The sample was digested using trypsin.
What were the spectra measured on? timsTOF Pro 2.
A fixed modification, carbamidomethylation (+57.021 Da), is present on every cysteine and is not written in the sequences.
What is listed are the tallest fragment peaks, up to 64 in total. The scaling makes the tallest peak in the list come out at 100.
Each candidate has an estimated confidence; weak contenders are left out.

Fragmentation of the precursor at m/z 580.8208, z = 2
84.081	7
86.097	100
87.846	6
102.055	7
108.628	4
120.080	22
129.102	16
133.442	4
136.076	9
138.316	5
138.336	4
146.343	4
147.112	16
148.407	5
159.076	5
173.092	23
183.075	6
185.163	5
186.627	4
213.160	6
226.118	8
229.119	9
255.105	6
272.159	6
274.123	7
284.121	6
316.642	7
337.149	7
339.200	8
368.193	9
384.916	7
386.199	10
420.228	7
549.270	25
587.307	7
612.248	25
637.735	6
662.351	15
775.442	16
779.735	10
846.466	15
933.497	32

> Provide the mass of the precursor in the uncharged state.
The calculation (m/z − 1.00728) × 2 returns 1159.627 Da.

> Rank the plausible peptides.
* GGISALIECIK (99%)

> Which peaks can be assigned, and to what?
84.081 → imm K-NH3
86.097 → imm L/I
102.055 → imm E
129.102 → y1-H2O
147.112 → y1
159.076 → internal SA
272.159 → internal ISA
274.123 → internal CI
368.193 → b5-H2O
386.199 → b5
420.228 → y3
549.270 → y4
662.351 → y5
775.442 → y6
846.466 → y7
933.497 → y8

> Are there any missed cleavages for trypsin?
It has none.

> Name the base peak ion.
m/z 86.097 is assigned as imm L/I, that is, the immonium ion of leucine or isoleucine.